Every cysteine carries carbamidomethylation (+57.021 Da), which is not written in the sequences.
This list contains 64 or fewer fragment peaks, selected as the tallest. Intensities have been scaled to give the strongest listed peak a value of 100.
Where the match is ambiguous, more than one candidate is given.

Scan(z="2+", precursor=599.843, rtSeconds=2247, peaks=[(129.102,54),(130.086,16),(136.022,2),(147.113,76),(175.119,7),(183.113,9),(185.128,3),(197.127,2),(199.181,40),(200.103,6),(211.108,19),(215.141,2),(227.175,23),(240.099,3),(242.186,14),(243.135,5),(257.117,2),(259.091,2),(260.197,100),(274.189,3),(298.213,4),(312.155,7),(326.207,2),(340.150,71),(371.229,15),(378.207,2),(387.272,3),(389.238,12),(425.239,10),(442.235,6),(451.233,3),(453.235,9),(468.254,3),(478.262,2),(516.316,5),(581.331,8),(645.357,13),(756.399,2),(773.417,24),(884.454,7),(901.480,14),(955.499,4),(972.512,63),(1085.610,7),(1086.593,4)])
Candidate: ILAQQEEIVR
Probability correct: 99%
PTMs: none; Calculated monoisotopic mass: 1197.6717 Da; Backbone bonds with an ion: 8 of 9; From protein: B30.2/SPRY domain-containing protein (si:ch211-14a17.10, A0A8P4GA14); Species: Dicentrarchus labrax; Residues whose order the peaks leave open: none
Peak annotations:
- y8, 972.512
- a2, 199.181
- y6, 773.417
- b2, 227.175
- y7, 901.480
- y5, 645.357
- y7-NH3, 884.454
- y1, 175.119
- y7-H2O++, 442.235
- y4, 516.316
- b3, 298.213
- y3, 387.272
- y2, 274.189
- y6-H2O++, 378.207

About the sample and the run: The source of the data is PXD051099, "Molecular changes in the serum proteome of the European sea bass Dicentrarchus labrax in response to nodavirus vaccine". The specimen is from Dicentrarchus labrax. Sample details: material: blood serum. Enzyme used for proteolysis: trypsin. Instrument for these spectra: Orbitrap Exploris 480.